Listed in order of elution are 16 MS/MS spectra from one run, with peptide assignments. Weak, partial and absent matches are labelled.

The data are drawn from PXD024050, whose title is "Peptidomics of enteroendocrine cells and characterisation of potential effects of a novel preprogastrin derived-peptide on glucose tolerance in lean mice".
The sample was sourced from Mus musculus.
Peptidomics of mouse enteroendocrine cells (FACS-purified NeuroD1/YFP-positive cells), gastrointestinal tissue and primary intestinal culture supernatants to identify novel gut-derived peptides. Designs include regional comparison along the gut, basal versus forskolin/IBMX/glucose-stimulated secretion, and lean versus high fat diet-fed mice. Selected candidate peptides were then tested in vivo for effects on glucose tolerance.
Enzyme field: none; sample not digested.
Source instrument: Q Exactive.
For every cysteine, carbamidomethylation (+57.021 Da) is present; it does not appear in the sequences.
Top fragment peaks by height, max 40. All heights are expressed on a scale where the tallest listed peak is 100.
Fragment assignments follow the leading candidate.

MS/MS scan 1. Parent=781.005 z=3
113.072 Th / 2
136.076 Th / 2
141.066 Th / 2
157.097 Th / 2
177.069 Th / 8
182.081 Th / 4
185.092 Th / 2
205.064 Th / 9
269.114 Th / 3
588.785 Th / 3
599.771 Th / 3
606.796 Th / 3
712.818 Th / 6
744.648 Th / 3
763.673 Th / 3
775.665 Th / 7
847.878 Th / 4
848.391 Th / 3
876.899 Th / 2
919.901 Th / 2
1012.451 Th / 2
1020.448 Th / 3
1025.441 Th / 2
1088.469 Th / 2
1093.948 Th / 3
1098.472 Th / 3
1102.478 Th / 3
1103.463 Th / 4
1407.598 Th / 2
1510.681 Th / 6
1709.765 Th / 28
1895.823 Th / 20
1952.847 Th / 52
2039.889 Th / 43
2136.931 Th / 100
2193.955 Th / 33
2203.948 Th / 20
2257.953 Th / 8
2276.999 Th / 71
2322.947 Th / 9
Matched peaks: 182.081 is y1, 269.114 is y2, 599.771 is y10(2+), 712.818 is y12(2+), 1709.765 is y15, 919.901 is y16(2+), 1895.823 is y17, 1952.847 is y18, 2039.889 is y19, 1020.448 is y19(2+), 2136.931 is y20, 2193.955 is y21, 205.064 is b2, 1407.598 is y12-17, 1088.469 is y21-18(2+), 141.066 is b2-64, 177.069 is a2, 157.097 is internal GV, 185.092 is internal PS, 136.076 is Imm-Y
Assignment: M(+15.99)GPSGGEGVEPERREAQDSSSY (0.99)
Theoretical neutral mass: 2339.9924 Da

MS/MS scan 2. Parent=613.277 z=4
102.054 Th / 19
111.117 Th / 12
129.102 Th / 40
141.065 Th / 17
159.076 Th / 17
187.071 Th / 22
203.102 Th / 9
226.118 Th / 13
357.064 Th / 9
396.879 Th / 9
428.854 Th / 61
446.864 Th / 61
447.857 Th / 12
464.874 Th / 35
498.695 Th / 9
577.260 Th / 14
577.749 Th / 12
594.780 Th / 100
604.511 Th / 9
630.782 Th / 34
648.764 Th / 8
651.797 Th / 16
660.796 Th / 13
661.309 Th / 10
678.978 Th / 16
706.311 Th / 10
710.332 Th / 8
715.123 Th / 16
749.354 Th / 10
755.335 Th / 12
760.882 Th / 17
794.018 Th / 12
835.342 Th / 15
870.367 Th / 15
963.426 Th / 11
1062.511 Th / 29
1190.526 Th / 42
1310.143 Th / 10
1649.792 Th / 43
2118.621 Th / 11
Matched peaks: 577.260 is y5, 706.311 is y6, 835.342 is y7, 963.426 is y8, 1062.511 is y9, 660.796 is y11(2+), 710.332 is y12(2+), 755.335 is y19(3+), 187.071 is b2, 651.797 is y11-18(2+), 159.076 is a2, 102.054 is Imm-E
Assignment: ADTENKENEVEEVKEEGPKEM(+15.99) (0.90)
Theoretical neutral mass: 2449.0802 Da

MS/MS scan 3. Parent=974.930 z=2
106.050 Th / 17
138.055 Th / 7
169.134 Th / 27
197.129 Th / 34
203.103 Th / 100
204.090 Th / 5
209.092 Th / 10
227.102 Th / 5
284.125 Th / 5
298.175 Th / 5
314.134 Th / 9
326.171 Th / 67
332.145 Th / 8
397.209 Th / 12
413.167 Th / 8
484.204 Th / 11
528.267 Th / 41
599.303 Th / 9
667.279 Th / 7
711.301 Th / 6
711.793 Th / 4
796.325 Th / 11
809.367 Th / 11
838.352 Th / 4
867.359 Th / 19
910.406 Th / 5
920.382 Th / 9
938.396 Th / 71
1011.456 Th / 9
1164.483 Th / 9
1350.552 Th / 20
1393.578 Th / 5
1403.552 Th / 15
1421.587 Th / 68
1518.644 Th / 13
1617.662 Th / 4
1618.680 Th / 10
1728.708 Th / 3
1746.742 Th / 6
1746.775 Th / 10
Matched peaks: 106.050 is y1, 203.103 is y2, 332.145 is y3, 528.267 is y5, 599.303 is y6, 1011.456 is y10, 667.279 is b7, 796.325 is b8, 867.359 is b9, 938.396 is b10, 1164.483 is b12, 1350.552 is b14, 1421.587 is b15, 711.301 is b15(2+), 1518.644 is b16, 809.367 is b17(2+), 1746.742 is b18, 314.134 is y3-18, 920.382 is b10-18, 910.406 is a10, 169.134 is internal PV-28, 197.129 is internal PV, 209.092 is internal PE-18, 227.102 is internal PE, 284.125 is internal PEG, 326.171 is internal PVE, 397.209 is internal EAPV, 413.167 is internal PEGE, 484.204 is internal PEGEA
Assignment: GATENGHEAAPEGEAPVEPS (0.99)
Theoretical neutral mass: 1947.8446 Da

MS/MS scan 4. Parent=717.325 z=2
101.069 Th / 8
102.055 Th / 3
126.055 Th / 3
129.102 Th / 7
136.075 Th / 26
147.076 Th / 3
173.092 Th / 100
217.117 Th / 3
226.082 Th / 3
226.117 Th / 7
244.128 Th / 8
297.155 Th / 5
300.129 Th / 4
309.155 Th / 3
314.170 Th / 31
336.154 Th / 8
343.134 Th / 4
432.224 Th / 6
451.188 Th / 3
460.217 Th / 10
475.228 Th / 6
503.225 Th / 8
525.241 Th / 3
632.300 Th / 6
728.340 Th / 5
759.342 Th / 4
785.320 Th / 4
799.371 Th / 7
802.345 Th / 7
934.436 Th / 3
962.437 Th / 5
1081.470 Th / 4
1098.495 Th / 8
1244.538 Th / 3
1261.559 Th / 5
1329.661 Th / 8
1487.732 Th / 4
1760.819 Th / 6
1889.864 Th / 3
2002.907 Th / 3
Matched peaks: 173.092 is y2, 336.154 is y3, 632.300 is y7, 300.129 is b3, 525.241 is b6, 802.345 is b9, 1098.495 is b13, 1261.559 is b14, 785.320 is b9-17, 1081.470 is b13-17, 1244.538 is b14-17, 226.117 is internal QP, 297.155 is internal PGAA, 460.217 is internal PGAAY, 503.225 is internal PGAGGY, 101.069 is Imm-Q, 136.075 is Imm-Y
Assignment: GNQPGAGGYPGAAYPG (0.90)
Theoretical neutral mass: 1432.6371 Da

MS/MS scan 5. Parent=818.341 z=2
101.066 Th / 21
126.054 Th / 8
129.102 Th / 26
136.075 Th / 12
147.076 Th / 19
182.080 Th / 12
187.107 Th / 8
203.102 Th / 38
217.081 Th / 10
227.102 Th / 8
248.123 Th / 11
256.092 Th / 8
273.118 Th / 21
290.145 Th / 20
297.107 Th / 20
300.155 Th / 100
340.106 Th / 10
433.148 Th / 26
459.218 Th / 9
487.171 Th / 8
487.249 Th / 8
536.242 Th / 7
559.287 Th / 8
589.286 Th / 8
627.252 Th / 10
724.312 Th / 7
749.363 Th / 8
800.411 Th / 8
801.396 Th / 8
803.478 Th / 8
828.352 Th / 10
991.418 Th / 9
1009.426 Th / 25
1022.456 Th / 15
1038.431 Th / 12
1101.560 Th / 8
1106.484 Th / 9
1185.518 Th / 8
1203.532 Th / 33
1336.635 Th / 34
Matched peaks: 182.080 is y1, 297.107 is y2, 1009.426 is y9, 1106.484 is y10, 1203.532 is y11, 273.118 is b3, 433.148 is b4, 627.252 is b6, 724.312 is b7, 991.418 is y9-18, 1185.518 is y11-18, 256.092 is b3-17, 136.075 is Imm-Y
Assignment: SGQCPPPPTCVGTDY (0.99)
Theoretical neutral mass: 1634.6705 Da

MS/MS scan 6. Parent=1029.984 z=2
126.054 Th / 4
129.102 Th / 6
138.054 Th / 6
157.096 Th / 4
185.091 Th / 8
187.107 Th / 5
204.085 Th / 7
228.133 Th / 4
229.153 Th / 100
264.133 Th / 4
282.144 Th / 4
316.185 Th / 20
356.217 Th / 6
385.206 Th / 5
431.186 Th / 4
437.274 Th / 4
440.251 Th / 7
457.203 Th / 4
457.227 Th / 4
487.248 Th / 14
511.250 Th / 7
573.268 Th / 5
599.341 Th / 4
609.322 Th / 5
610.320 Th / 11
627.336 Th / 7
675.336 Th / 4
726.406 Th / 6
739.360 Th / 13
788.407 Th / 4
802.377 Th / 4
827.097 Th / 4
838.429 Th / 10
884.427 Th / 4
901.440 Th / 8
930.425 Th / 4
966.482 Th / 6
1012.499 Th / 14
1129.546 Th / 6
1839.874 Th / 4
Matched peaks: 229.153 is y2, 316.185 is y3, 930.425 is y9, 573.268 is b5, 802.377 is b7, 901.440 is b8, 1129.546 is b10, 884.427 is b8-17, 264.133 is a2, 157.096 is internal PS-28, 185.091 is internal PS, 228.133 is internal QV, 282.144 is internal PPS, 457.203 is internal VQND, 511.250 is internal PPSTQ, 610.320 is internal PPSTQV
Assignment: QYPPSTQVEVQNDGAESPI (0.90)
Theoretical neutral mass: 2057.9542 Da

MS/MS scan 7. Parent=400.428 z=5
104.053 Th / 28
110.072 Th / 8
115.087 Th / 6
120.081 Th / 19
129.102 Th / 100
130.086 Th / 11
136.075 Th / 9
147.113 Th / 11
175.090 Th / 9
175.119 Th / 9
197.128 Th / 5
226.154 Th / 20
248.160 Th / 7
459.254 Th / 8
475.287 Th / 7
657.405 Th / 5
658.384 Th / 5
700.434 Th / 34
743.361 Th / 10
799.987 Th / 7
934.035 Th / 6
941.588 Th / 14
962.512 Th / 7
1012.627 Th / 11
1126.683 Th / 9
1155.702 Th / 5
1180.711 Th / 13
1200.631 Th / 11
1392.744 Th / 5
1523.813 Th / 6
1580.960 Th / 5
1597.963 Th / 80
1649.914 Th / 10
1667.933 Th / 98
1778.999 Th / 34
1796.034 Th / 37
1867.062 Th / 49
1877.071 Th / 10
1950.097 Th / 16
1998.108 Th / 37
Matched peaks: 147.113 is y1, 248.160 is y2, 475.287 is y4, 700.434 is y6, 1667.933 is y14, 1796.034 is y15, 1867.062 is y16, 934.035 is y16(2+), 1523.813 is b13, 129.102 is y1-18, 130.086 is y1-17, 1649.914 is y14-18, 1778.999 is y15-17, 175.090 is a2, 1998.108 is precursor, 226.154 is internal PK, 104.053 is Imm-M
Assignment: MAKGQRLCQPKPKVQTK (0.90)
Theoretical neutral mass: 1997.1027 Da

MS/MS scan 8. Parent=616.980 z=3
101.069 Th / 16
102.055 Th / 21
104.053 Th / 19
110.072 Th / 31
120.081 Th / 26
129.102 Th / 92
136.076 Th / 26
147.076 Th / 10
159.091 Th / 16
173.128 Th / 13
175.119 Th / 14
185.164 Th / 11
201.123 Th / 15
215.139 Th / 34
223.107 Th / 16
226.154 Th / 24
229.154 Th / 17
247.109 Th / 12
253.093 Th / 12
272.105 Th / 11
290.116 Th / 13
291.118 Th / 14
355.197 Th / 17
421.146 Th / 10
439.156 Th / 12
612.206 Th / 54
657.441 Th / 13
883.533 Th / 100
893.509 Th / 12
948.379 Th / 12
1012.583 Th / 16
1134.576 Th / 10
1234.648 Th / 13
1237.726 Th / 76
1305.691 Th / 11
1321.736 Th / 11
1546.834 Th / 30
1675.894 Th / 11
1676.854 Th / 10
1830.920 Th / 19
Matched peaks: 657.441 is y5, 883.533 is y7, 1012.583 is y8, 1237.726 is y10, 1546.834 is y13, 1675.894 is y14, 612.206 is b5, 948.379 is b8-18, 226.154 is internal PK, 253.093 is internal HD, 355.197 is internal PKE, 439.156 is internal EGHD, 102.055 is Imm-E, 104.053 is Imm-M, 110.072 is Imm-H
Assignment: (+42.01)-MEGHDPKEPEQLRKL (0.90)
Theoretical neutral mass: 1847.9200 Da

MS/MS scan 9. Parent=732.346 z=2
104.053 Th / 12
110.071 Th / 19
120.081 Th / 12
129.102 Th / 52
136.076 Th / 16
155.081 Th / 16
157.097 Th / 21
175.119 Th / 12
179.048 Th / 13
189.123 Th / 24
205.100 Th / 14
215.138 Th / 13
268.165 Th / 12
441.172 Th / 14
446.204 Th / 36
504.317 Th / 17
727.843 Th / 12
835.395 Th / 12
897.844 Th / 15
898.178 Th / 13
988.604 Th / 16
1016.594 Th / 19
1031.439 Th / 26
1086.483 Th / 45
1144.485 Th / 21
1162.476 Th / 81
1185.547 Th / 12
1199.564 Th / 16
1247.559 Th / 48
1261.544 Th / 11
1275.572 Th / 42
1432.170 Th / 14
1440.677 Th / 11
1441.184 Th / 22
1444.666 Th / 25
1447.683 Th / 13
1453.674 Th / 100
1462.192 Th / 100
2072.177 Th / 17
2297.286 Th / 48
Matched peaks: 189.123 is y2, 441.172 is b4, 1031.439 is b9, 1162.476 is b10, 1275.572 is b11, 104.053 is Imm-M, 110.071 is Imm-H, 136.076 is Imm-Y
Assignment: STDHPKYSDMIVA (0.90)
Theoretical neutral mass: 1462.6762 Da

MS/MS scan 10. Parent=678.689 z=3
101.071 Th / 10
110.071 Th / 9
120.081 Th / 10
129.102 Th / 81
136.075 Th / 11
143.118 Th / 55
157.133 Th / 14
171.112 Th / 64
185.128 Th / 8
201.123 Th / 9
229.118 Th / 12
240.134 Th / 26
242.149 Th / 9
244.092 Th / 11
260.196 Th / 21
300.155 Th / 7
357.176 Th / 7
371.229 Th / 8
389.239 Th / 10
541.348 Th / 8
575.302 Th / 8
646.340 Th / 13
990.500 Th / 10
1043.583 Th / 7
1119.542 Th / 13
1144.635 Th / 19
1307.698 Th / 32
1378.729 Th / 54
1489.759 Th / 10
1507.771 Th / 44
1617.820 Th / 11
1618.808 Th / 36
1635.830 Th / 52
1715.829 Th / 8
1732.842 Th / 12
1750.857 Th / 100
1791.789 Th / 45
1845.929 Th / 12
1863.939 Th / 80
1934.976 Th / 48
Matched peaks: 260.196 is y2, 389.239 is y3, 575.302 is y5, 646.340 is y6, 1043.583 is y9, 1144.635 is y10, 1307.698 is y11, 1378.729 is y12, 1507.771 is y13, 1635.830 is y14, 1750.857 is y15, 1863.939 is y16, 1934.976 is y17, 171.112 is b2, 371.229 is y3-18, 1489.759 is y13-18, 1617.820 is y14-18, 1618.808 is y14-17, 1732.842 is y15-18, 1845.929 is y16-18, 143.118 is a2, 157.133 is internal AL-28, 185.128 is internal AL, 201.123 is internal LD-28, 229.118 is internal LD, 242.149 is internal IQ, 244.092 is internal DQ, 300.155 is internal ALD, 357.176 is internal LDQ, 101.071 is Imm-Q, 136.075 is Imm-Y
Assignment: VALDQEAYTRIQAGEEKL (0.99)
Theoretical neutral mass: 2033.0429 Da

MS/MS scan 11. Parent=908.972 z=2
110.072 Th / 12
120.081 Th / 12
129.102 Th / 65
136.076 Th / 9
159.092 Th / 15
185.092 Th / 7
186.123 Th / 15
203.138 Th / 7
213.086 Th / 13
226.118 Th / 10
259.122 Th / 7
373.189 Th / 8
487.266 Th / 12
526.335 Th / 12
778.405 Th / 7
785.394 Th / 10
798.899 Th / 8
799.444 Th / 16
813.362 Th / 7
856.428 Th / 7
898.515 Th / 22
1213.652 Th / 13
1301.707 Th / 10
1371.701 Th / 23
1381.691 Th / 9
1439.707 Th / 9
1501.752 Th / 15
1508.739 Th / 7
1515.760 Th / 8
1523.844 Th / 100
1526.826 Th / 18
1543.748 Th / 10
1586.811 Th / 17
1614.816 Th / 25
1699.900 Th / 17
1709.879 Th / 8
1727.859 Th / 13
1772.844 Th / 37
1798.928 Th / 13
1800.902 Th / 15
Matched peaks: 203.138 is y2, 526.335 is b5, 799.444 is b7, 898.515 is b8, 1213.652 is b12, 1543.748 is b15, 1614.816 is b16, 1727.859 is b17, 1501.752 is y15-17, 1381.691 is b13-18, 1439.707 is b14-17, 798.899 is b16-18(2+), 1709.879 is b17-18, 1515.760 is a15, 1586.811 is a16, 1699.900 is a17, 373.189 is internal VCI, 159.092 is Imm-W
Assignment: (+42.01)-AGKKVCIVGSGNWGSAIA (0.90)
Theoretical neutral mass: 1815.9302 Da

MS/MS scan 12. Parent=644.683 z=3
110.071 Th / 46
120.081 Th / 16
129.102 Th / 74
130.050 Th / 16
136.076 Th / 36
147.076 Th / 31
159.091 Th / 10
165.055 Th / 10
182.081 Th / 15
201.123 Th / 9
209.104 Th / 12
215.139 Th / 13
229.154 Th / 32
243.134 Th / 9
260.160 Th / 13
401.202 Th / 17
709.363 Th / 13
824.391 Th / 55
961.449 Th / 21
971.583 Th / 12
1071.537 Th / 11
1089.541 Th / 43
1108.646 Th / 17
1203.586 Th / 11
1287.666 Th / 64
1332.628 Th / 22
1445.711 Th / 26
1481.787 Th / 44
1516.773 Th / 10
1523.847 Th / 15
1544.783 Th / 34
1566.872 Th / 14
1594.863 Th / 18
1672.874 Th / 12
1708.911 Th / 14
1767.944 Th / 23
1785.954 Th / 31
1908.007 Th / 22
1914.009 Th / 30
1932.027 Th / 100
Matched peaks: 147.076 is y1, 260.160 is y2, 971.583 is y8, 1108.646 is y9, 709.363 is b5, 824.391 is b6, 961.449 is b7, 1089.541 is b8, 1203.586 is b9, 1332.628 is b10, 1445.711 is b11, 1544.783 is b12, 1672.874 is b13, 1785.954 is b14, 130.050 is y1-17, 243.134 is y2-17, 1071.537 is b8-18, 1767.944 is b14-18, 1932.027 is precursor, 110.071 is Imm-H, 120.081 is Imm-F, 136.076 is Imm-Y
Assignment: LRYFEDHKNEIVKIQ (0.99)
Theoretical neutral mass: 1931.0265 Da

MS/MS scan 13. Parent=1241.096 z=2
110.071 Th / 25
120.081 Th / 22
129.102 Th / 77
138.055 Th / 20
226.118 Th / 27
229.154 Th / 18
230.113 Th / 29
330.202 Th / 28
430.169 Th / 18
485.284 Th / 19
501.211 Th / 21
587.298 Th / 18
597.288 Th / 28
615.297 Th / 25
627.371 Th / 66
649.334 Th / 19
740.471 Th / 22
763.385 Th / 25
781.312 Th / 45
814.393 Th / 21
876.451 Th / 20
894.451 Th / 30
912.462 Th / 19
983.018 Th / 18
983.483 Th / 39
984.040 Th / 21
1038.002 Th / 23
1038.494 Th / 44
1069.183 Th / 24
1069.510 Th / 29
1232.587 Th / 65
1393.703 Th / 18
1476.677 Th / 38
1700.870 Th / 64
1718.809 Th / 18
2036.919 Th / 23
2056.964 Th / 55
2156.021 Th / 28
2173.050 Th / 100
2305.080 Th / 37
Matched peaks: 649.334 is y6, 763.385 is y7, 876.451 is y8, 1700.870 is y15, 230.113 is b3, 781.312 is b8, 1476.677 is b14, 1718.809 is b16, 1038.002 is b19(2+), 2305.080 is b21, 430.169 is b5-18, 501.211 is b6-18, 2056.964 is b19-18, 2156.021 is b20-18, 1232.587 is precursor-17(2+), 120.081 is Imm-F
Assignment: AASMSAFDPLKNQDEINKNVMSA (0.90)
Theoretical neutral mass: 2480.1676 Da

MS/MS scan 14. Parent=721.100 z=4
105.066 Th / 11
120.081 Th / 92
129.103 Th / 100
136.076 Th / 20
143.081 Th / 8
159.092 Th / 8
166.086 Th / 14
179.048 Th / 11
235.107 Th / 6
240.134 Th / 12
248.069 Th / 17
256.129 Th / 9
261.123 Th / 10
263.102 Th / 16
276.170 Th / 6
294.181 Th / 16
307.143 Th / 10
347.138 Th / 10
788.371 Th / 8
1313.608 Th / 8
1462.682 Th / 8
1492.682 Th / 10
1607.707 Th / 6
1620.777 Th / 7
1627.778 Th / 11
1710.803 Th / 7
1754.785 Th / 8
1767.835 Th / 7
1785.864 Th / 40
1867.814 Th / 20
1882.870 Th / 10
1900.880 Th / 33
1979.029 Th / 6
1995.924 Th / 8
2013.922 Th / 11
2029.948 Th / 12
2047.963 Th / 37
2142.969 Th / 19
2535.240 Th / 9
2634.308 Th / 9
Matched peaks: 179.048 is y1, 307.143 is y2, 2535.240 is y21, 2634.308 is y22, 248.069 is b2, 347.138 is b3, 1313.608 is y10-17, 120.081 is Imm-F, 136.076 is Imm-Y
Assignment: SCVVVKDYGKESQAKDVIEEYFKC (0.60)

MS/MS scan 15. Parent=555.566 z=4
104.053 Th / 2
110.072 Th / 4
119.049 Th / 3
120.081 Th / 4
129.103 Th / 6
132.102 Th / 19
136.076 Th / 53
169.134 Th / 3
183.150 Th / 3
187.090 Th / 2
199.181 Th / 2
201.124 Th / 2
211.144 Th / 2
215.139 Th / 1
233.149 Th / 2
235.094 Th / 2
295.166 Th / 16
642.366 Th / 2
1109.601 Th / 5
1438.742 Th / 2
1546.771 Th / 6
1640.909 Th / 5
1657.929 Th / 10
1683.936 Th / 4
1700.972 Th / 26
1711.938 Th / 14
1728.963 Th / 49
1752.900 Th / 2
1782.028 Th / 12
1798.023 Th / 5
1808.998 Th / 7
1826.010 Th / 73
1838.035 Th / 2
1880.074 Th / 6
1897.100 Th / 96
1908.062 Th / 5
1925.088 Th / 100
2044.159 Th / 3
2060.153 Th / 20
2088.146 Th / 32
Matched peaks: 132.102 is y1, 295.166 is y2, 1657.929 is b15, 1728.963 is b16, 1826.010 is b17, 1925.088 is b18, 642.366 is b18(3+), 2088.146 is b19, 1640.909 is b15-17, 1711.938 is b16-17, 1808.998 is b17-17, 1908.062 is b18-17, 1700.972 is a16, 1798.023 is a17, 1897.100 is a18, 2060.153 is a19, 136.076 is Imm-Y
Assignment: RLLRKGNYSERVGAGAPVYL (0.90)
Theoretical neutral mass: 2218.2335 Da

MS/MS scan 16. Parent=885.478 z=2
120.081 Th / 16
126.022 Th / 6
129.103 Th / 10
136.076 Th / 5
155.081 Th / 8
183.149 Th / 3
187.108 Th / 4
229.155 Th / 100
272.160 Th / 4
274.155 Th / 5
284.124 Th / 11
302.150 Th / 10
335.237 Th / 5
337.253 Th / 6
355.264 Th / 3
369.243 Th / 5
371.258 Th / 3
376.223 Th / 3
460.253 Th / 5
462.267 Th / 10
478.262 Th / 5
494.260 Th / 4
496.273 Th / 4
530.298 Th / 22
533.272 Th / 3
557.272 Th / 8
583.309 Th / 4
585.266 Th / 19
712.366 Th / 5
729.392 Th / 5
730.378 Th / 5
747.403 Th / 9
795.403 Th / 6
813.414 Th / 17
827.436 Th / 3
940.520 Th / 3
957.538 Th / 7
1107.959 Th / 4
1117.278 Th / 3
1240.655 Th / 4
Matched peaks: 229.155 is y2, 376.223 is y3, 530.298 is y5, 813.414 is y8, 272.160 is b3, 747.403 is b7, 957.538 is b9, 1240.655 is b12, 795.403 is y8-18, 583.309 is b6-17, 729.392 is b7-18, 730.378 is b7-17, 827.436 is b8-17, 940.520 is b9-17, 155.081 is internal PG, 284.124 is internal PGE, 302.150 is internal PGF, 494.260 is internal PIPGE, 585.266 is internal PGEPGF, 120.081 is Imm-F
Assignment: TLGITNFPIPGEPGFPL (0.90)
Theoretical neutral mass: 1768.9400 Da